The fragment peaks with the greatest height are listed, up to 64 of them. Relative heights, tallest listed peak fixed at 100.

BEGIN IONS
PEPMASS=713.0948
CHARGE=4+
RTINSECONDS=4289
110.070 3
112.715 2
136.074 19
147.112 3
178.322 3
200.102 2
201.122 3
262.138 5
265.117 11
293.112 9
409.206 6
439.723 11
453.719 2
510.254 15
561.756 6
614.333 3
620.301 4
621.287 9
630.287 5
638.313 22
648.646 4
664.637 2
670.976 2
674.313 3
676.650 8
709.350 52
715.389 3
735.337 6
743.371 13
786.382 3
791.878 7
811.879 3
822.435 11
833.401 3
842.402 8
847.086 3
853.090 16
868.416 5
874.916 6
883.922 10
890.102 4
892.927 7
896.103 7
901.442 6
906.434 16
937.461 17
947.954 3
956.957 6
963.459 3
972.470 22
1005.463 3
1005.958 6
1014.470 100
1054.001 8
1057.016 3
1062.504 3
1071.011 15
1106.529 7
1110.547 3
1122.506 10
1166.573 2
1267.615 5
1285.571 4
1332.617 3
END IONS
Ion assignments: [(147.112, "y(1) +K"), (262.138, "y(2) +D"), (409.206, "y(3) +F"), (510.254, "y(4) +T"), (638.313, "y(5) +Q"), (709.350, "y(6) +A"), (822.435, "y(7) +L"), (937.461, "y(8) +D"), (1166.573, "y(10) +TQ"), (1267.615, "y(11) +T"), (972.470, "y(17)(2+)"), (648.646, "y(17)(3+)"), (1054.001, "y(18)(2+) +Y"), (1110.547, "y(19)(2+) +L"), (786.382, "y(20)(3+) +H"), (853.090, "y(22)(3+) +LS"), (896.103, "y(23)(3+) +E"), (293.112, "b(2) +YE"), (630.287, "b(5) +LSH"), (743.371, "b(6) +L"), (906.434, "b(7) +Y"), (453.719, "b(7)(2+)"), (1332.617, "b(11)"), (735.337, "b(12)(2+) +H"), (791.878, "b(13)(2+) +L"), (842.402, "b(14)(2+) +T"), (892.927, "b(15)(2+) +T"), (956.957, "b(16)(2+) +Q"), (1014.470, "b(17)(2+) +D"), (676.650, "b(17)(3+)"), (1071.011, "b(18)(2+) +L"), (1106.529, "b(19)(2+) +A"), (620.301, "y(5)-H2O"), (621.287, "y(5)-NH3"), (963.459, "y(17)-H2O(2+)"), (833.401, "b(14)-H2O(2+)"), (883.922, "b(15)-H2O(2+)"), (947.954, "b(16)-H2O(2+)"), (1005.463, "b(17)-H2O(2+)"), (1005.958, "b(17)-NH3(2+)"), (1062.504, "b(18)-NH3(2+)"), (265.117, "a(2)"), (200.102, "internal-AQ"), (201.122, "internal-LS"), (110.070, "Imm-H"), (136.074, "Imm-Y")]
Putative peptide: YELSHLYPEEAHLTTQDLAQTFDK - 0.99
Formula: C128H189N31O43
Calculated monoisotopic mass: 2848.3556 Da
Intensity explained: 86%
Cleavages seen: 19 of 23
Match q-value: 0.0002
Residues whose order the peaks leave open: L3-S4, P8-A11

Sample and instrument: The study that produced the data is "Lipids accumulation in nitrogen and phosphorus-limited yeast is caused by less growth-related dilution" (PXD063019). Species listed for the study: Yarrowia lipolytica and Rhodotorula toruloides. Recorded for this sample: strain: IFO0880; material: cells; method: label-free data-dependent acquisition, Orbitrap Fusion Lumos. The sample was digested using trypsin. Fragment ions were generated by HCD.